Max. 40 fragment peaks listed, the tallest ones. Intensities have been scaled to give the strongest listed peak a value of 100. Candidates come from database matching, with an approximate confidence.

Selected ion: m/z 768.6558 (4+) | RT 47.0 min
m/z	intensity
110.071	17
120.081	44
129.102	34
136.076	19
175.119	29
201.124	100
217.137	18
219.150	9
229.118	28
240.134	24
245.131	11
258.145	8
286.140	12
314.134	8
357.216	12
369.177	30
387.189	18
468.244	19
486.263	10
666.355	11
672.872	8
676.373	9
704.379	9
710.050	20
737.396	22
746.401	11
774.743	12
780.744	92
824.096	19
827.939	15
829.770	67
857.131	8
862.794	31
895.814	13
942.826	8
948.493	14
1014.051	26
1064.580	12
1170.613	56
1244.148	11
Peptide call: DIGTVVFPDTPFKYFVTASEEVRAARR
Reliability: high, 90%
Other contenders: nothing close
PTMs: none
Monoisotopic mass: 3070.5876 Da
Mass error: +2.1 ppm
Backbone bonds with an ion: 12 of 26
From protein: Cytidylate kinase (cmk, B2UPF4)
Residues: 129-155
Organism: Akkermansia muciniphila
Measured neutral mass: 3070.594 Da
Order not fixed by the main ion series: D1-I2, P8-D9, P11-K13, V16-R26
Peak assignments:
110.071	17	?
120.081	44	F immonium
129.102	34	?
136.076	19	Y immonium
175.119	29	y1
201.124	100	a2
217.137	18	?
219.150	9	?
229.118	28	b2
240.134	24	?
245.131	11	internal-FP
258.145	8	a3
286.140	12	b3
314.134	8	internal-PDT
357.216	12	internal-GTVV
369.177	30	b4-H2O
387.189	18	b4
468.244	19	b5-H2O
486.263	10	b5
666.355	11	?
672.872	8	y12 2+
676.373	9	y17 3+
704.379	9	?
710.050	20	y18 3+
737.396	22	y13-H2O 2+
746.401	11	y13 2+
774.743	12	?
780.744	92	y20 3+
824.096	19	?
827.939	15	y14 2+
829.770	67	y21 3+
857.131	8	?
862.794	31	y22 3+
895.814	13	y23 3+
942.826	8	?
948.493	14	y25 3+
1014.051	26	y17 2+
1064.580	12	y18 2+
1170.613	56	y20 2+
1244.148	11	y21 2+

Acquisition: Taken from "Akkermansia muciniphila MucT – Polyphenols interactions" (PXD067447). Organism(s): Akkermansia muciniphila ATCC BAA-835. The proteins had been digested by trypsin. MS/MS on Orbitrap Exploris 480, fragmentation by HCD.